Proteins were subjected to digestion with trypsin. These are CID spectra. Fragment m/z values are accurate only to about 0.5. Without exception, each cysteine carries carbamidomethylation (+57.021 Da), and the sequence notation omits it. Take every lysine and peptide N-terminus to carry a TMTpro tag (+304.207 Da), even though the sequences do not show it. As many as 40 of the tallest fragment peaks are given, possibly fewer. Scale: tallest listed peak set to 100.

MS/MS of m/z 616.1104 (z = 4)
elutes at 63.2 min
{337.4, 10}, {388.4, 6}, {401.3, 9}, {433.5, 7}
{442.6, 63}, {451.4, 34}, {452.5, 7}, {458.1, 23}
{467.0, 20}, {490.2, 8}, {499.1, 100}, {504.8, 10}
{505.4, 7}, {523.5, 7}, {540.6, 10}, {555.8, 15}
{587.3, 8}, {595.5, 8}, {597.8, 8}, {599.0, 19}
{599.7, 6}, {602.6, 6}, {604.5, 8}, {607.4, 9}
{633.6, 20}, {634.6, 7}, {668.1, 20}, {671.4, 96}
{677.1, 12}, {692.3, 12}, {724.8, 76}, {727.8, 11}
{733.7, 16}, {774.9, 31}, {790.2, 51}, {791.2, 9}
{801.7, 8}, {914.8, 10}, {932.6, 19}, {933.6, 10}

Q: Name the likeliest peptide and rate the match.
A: M[+15.9949]EEQGLADASLLKK (confident)

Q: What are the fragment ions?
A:
y(3)^2+	499.1
y(2)^2+	442.6
b(12)^2+	790.2
y(1)	451.4
b(10)-H2O^2+	668.1
b(9)^2+	633.6
y(5)^2+	599.0
b(11)^2+	733.7
b(10)^2+	677.1
b(3)-H2O or y(7)^2+	692.3
y(8)^2+	727.8
b(7)^2+	540.6
b(8)^2+	597.8
y(1) isotope	452.5

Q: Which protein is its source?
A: Ataxin-10 (ATXN10, Q9UBB4), residues 439 to 452.

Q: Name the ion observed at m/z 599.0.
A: What appears at m/z 599.0 is y(5)^2+, namely the last 5 residues (SLLKK), charge 2+.

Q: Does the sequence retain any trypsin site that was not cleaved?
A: The count is 1, after K13.

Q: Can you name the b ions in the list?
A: b7, b8, b9, b10, b11 and b12.